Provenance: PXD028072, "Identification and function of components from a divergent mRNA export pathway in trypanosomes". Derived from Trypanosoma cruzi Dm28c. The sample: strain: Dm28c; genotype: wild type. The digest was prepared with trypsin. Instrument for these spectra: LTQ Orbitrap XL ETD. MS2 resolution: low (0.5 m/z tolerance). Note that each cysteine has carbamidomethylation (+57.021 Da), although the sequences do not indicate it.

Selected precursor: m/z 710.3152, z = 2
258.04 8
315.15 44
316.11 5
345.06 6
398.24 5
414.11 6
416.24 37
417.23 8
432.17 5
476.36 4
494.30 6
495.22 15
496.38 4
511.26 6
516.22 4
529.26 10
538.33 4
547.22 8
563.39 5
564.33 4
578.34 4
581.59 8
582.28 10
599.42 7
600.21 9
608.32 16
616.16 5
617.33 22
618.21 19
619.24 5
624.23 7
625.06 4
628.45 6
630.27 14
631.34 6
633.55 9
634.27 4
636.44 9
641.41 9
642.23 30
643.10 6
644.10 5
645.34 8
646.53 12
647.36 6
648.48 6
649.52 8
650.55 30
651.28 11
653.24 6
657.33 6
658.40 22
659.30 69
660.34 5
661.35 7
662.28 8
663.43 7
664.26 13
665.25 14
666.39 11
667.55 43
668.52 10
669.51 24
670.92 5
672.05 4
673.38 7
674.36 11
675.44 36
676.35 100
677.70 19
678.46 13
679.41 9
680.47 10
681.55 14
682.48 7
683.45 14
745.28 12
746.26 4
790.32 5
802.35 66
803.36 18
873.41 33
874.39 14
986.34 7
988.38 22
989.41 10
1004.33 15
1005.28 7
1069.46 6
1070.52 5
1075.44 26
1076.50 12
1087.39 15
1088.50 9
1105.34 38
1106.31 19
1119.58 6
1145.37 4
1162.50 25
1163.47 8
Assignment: DAASSDAGDDVTPAK (prob. 0.99)
PTMs: none; Chemical formula: C56H90N16O27; Mass error: -0.2 ppm; Intensity explained: 40%; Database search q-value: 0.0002; Organism: Trypanosoma cruzi
Annotation: y3 at 315.15; y4 at 416.24; y6 at 630.27; y7 at 745.28; y8 at 802.35; y9 at 873.41; y10 at 988.38; y11 at 1075.44; y11++ at 538.33; y12 at 1162.50; y13++ at 617.33; b3 at 258.04; b4 at 345.06; b5 at 432.17; b6 at 547.22; b9 at 790.32; b11 at 1004.33; b12 at 1105.34; y4-H2O at 398.24; y12-NH3 at 1145.37; b5-H2O at 414.11; b7-H2O at 600.21; b11-H2O at 986.34; b12-H2O at 1087.39; y4 iso1 at 417.23; y6 iso1 at 631.34; y7 iso1 at 746.26; y8 iso1 at 803.36; y9 iso1 at 874.39; y10 iso1 at 989.41; b11 iso1 at 1005.28; y11 iso1 at 1076.50; b12-H2O iso1 at 1088.50; b12 iso1 at 1106.31; y12 iso1 at 1163.47